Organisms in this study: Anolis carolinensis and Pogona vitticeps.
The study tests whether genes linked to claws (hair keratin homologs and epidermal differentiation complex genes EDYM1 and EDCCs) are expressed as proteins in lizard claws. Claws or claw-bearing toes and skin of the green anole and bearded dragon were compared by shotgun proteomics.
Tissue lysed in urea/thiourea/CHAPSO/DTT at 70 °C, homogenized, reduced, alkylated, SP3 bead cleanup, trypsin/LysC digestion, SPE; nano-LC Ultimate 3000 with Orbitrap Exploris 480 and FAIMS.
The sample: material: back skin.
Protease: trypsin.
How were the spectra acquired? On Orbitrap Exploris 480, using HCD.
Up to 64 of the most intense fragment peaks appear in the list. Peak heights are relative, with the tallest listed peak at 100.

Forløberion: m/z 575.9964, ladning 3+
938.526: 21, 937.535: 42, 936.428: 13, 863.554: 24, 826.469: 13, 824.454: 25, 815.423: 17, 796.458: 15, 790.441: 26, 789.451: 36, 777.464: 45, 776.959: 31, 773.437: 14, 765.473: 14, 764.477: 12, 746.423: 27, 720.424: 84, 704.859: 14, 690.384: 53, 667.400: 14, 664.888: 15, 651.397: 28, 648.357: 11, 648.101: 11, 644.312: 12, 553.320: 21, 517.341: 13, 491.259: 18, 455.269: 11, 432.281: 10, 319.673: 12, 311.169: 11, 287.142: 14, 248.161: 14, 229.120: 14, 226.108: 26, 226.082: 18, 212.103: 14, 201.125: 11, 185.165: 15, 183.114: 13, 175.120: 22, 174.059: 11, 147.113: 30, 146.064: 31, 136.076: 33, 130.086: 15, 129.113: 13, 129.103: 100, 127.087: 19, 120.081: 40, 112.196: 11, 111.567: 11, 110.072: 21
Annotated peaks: y1 at 147.113, y2 at 248.161, y6 at 690.384, y7 at 789.451, y13^2 at 720.424, y14^2 at 776.959, b1 at 174.059, b2 at 287.142, b7 at 824.454, b8 at 937.535, b14^2 at 790.441, y1-H2O at 129.103, y1-NH3 at 130.086, a1 at 146.064, a7 at 796.458, imm. R at 129.113, y14^2 13C at 777.464
Peptide: [Acetyl]-MLGQRPVLVLSQNTK
Match confidence: 99%
Lower-ranked matches: n/a
PTMs: acetylation on the N-terminus; Molecular formula: C75H132N22O22S; Monoisotopic mass: 1724.9607 Da; Mass error: +3.8 ppm; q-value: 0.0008; Residues whose order the peaks leave open: G3-V7, L10-N13